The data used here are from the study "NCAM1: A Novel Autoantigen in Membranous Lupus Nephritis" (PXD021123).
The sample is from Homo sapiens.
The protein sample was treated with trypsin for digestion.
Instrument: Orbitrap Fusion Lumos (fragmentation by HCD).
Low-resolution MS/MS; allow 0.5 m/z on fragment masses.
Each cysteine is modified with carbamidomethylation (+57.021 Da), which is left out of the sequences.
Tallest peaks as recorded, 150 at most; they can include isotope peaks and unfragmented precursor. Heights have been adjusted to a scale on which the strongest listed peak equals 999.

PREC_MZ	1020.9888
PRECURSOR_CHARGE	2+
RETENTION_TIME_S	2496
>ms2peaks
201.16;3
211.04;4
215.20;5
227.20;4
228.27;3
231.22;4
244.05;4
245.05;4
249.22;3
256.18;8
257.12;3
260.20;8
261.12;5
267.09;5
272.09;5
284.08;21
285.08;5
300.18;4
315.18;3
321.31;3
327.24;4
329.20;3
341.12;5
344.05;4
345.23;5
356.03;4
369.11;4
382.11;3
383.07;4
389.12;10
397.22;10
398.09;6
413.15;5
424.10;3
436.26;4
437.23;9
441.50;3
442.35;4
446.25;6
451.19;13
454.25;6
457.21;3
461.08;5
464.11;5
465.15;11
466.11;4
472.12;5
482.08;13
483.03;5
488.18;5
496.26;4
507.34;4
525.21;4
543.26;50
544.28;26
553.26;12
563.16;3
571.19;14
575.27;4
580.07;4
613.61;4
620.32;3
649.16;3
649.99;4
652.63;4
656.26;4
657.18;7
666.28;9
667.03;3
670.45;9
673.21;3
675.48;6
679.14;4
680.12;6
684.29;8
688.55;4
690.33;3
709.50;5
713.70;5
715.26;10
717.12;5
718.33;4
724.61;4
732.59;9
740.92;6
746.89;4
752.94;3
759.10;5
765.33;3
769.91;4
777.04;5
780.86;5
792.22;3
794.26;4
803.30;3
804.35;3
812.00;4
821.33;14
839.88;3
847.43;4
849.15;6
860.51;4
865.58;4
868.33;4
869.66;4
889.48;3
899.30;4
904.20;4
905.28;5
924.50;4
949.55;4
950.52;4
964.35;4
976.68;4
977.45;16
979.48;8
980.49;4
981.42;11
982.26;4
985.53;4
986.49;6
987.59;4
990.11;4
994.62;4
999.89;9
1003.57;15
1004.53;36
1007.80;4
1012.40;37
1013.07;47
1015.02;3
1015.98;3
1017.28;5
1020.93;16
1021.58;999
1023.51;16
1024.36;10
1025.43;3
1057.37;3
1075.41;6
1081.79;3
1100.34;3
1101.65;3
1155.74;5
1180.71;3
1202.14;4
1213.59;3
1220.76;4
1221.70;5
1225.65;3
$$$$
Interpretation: QSEHPELCSETSIPWIK
Match confidence: 98%
Close rivals: none in contention
Mods: only the fixed ones
Calculated mass: 2039.9622 Da
Mass error: +0.4 ppm
Cleavages seen: 8 of 16
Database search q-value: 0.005
Observed mass: 2039.963 Da
Fragment annotation: 543.26 [y4], 1012.40 [parent-H2O++], 821.33 [b7], 482.08 [b4], 465.15 [b4-NH3], 981.42 [b8], 260.20 [y2], 446.25 [y3], 849.15 [y14++], 454.25 [a4], 345.23 [b3], 464.11 [b4-H2O], 483.03 [b4 isotope], 964.35 [b8-NH3], 466.11 [b4-NH3 isotope], 656.26 [y5], 982.26 [b8 isotope], 690.33 [b6-H2O], 804.35 [b7-NH3], 803.30 [b7-H2O]